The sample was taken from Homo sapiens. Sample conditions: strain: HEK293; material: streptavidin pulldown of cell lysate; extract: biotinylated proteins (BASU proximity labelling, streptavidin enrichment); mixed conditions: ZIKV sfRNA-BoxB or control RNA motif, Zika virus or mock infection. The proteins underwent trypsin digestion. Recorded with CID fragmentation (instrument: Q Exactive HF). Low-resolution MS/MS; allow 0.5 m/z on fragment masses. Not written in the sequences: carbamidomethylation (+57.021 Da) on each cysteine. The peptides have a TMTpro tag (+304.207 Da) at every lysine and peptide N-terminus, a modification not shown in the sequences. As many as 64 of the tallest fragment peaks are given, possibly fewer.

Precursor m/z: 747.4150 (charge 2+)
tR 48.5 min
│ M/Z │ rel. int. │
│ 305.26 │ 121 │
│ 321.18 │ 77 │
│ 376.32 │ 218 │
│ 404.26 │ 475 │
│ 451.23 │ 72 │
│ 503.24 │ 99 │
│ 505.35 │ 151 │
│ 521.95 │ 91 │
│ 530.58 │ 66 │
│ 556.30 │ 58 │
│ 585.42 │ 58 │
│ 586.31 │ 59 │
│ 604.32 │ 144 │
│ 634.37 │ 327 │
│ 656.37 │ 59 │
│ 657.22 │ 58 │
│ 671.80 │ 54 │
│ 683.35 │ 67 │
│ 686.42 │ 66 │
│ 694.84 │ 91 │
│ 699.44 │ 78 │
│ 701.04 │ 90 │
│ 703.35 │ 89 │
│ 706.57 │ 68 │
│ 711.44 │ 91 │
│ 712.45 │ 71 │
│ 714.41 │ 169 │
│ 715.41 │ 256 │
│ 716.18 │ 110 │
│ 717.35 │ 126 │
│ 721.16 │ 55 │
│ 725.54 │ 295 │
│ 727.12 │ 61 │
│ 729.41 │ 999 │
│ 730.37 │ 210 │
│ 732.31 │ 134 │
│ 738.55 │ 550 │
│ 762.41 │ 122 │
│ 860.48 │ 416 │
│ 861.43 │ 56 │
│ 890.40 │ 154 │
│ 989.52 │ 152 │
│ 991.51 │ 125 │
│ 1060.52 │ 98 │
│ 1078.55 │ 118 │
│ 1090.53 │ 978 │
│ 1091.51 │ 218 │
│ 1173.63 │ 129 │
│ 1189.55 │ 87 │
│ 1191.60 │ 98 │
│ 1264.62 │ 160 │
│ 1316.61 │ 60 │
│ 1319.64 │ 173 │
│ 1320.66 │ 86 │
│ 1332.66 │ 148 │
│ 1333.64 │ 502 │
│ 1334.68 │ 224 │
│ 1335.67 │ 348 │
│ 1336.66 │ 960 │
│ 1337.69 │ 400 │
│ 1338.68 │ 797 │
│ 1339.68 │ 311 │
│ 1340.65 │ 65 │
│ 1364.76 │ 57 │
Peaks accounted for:
503.24	y4
604.32	y5 +T
732.31	y6 +Q
860.48	y7 +Q
989.52	y8 +E
1090.53	y9 +T
404.26	b1 +V
505.35	b2 +T
634.37	b3 +E
762.41	b4 +Q
890.40	b5 +Q
991.51	b6 +T
1078.55	b7 +S
1191.60	b8 +I
1319.64	b9 +Q
586.31	y5-18
714.41	y6-18
715.41	y6-17
1060.52	b7-18
1173.63	b8-18
376.32	a1
738.55	precursor-18(2+)
861.43	y7 isotope
1091.51	y9 isotope
1320.66	b9 isotope
Ranked matches:
1. VTEQQTSIQR | firm, 99%
Formula: C56[13C]7H109N17[15N]2O22 | Calculated mass: 1492.8170 Da | Error: -1.0 ppm | Share of listed intensity explained: 43% | Backbone bonds with an ion: 9 of 9 | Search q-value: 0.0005 | Organism: Homo sapiens | Measured neutral mass: 1492.815 Da | Stretches of unproven order: none